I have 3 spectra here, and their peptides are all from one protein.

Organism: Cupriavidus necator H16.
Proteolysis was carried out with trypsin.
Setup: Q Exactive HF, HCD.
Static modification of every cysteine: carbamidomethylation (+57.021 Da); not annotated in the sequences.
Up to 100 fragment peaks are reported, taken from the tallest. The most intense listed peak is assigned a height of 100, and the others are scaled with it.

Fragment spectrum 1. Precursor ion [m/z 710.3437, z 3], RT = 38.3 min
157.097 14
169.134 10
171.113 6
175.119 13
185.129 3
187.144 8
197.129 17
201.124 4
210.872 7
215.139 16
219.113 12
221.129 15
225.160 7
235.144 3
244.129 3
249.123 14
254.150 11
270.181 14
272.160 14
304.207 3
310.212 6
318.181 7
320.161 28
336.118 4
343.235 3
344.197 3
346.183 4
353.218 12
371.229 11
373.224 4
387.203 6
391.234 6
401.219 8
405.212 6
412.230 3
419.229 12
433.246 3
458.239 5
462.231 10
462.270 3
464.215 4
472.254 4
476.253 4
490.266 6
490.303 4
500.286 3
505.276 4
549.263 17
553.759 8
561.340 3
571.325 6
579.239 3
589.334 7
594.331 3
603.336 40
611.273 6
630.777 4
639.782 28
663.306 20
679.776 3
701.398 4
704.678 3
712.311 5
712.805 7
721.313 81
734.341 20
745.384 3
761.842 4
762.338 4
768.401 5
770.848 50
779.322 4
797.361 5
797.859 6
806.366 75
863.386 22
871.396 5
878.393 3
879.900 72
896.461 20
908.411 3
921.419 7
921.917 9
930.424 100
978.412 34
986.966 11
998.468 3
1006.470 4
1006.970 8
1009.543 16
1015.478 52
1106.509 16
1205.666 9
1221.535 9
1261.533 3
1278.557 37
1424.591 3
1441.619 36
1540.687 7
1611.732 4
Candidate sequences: {"VGITFAVYGDKDEANSGTER": 0.99}
Fragment annotation:
157.097,b2
171.113,internal GI
175.119,y1
187.144,internal IT-CO
197.129,internal IT-H2O
215.139,internal IT
219.113,internal FA
221.129,internal TF-CO
244.129,internal DK
249.123,internal TF
254.150,internal GIT-H2O
270.181,b3
272.160,internal GIT
318.181,internal FAV
320.161,internal TFA
336.118,internal YGD
343.235,a4
353.218,b4-H2O
371.229,b4
387.203,y3-H2O
405.212,y3
419.229,internal GITF
433.246,internal ITFA
462.231,y4
464.215,internal YGDK
500.286,b5-H2O
549.263,y5
553.759,y10++
561.340,a6
571.325,b6-H2O
589.334,b6
611.273,y11++
630.777,y12-H2O++
639.782,y12++
663.306,y6
712.311,y13-H2O++
712.805,y13-NH3++
721.313,y13++
734.341,y7
761.842,y14-H2O++
762.338,y14-NH3++
770.848,y14++
797.361,y15-H2O++
797.859,y15-NH3++
806.366,y15++
863.386,y8
879.900,y16++
921.419,y17-H2O++
921.917,y17-NH3++
930.424,y17++
978.412,y9
986.966,y18++
1006.470,y19-H2O++
1006.970,y19-NH3++
1015.478,y19++
1106.509,y10
1221.535,y11
1261.533,y12-NH3
1278.557,y12
1424.591,y13-NH3
1441.619,y13
1540.687,y14
1611.732,y15

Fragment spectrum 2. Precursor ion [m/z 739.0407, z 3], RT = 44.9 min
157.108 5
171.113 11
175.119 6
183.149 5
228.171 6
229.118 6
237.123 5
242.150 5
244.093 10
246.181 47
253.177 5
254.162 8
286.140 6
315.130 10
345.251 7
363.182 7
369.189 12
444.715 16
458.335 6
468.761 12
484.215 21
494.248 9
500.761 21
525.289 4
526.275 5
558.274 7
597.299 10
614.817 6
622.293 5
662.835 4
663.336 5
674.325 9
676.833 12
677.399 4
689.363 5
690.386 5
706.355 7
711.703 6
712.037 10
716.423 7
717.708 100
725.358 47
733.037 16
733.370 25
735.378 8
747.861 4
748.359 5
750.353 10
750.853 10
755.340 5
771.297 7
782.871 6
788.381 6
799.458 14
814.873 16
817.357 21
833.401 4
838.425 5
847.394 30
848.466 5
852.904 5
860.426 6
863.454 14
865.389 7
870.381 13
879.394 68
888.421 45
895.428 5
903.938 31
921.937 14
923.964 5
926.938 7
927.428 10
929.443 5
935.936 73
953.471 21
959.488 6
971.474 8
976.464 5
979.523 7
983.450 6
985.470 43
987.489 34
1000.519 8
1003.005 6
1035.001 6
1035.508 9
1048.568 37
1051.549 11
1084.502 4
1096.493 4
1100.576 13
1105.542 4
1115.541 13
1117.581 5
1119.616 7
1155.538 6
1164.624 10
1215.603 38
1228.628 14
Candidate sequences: {"RPDDLQYVLDHM(ox)EELVVK": 0.99}
Fragment annotation:
228.171,y2-H2O
229.118,internal DL
242.150,internal LQ
246.181,y2
254.162,b2
345.251,y3
363.182,b6++
369.189,b3
444.715,b7++
458.335,y4
468.761,y8-CH4SO++
484.215,b4
494.248,b8++
500.761,y8++
526.275,y9-CH4SO++
558.274,y9++
597.299,b5
614.817,y10++
676.833,b11++
716.423,y6
717.708,precursor-CH4SO+++
725.358,b6
733.037,precursor-H2O+++
733.370,precursor-NH3+++
750.353,b12++
750.853,b12++ isotope
799.458,y7-CH4SO
814.873,b13++
860.426,a7
863.454,y7
870.381,b14-H2O++
879.394,b14++
888.421,b7
923.964,y15++
926.938,b15-H2O++
927.428,b15-NH3++
935.936,b15++
976.464,b16-H2O++
985.470,b16++
987.489,b8
1000.519,y8
1035.001,b17++
1035.508,b17++ isotope
1051.549,y9-CH4SO
1100.576,b9
1115.541,y9
1164.624,y10-CH4SO
1215.603,b10
1228.628,y10

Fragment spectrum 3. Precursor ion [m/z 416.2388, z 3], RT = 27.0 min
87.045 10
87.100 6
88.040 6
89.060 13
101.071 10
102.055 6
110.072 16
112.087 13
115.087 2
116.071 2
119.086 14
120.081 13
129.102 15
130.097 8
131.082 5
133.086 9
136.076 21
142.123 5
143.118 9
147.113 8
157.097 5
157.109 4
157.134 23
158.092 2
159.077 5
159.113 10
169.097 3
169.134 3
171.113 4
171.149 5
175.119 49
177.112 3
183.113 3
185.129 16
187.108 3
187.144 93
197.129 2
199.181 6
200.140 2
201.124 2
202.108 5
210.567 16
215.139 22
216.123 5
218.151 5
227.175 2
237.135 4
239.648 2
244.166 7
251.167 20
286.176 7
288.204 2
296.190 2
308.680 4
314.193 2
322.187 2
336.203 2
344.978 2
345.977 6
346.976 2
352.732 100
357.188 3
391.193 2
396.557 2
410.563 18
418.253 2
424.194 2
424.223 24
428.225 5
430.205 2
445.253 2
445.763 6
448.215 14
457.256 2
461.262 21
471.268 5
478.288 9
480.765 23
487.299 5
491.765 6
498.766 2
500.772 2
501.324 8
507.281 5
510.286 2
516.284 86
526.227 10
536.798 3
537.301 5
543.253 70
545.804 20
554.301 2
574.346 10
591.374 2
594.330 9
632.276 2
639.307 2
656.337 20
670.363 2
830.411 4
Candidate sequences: {"RAEADLIFRR": 0.99}
Fragment annotation:
88.040,Imm-D
102.055,Imm-E
112.087,Imm-R-NH3
120.081,Imm-F
157.109,y1-H2O
158.092,y1-NH3
175.119,y1
239.648,y3++
296.190,y4++
314.193,y2-NH3
352.732,y5++
357.188,b3
410.563,precursor-NH3+++
428.225,b4
445.763,y7++
461.262,y3-NH3
478.288,y3
510.286,y8++
526.227,b5-NH3
536.798,b9++
543.253,b5
545.804,y9++
574.346,y4-NH3
591.374,y4
639.307,b6-NH3
656.337,b6

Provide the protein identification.
Circularly permuted type 2 ATP-grasp protein (H16_A1180, Q0KCF0).

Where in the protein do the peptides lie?
RAEADLIFRR (55-64), VGITFAVYGDKDEANSGTER (65-84), RPDDLQYVLDHMEELVVK (368-385).

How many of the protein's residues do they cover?
The coverage comes to 48 of 491 residues, or 10%.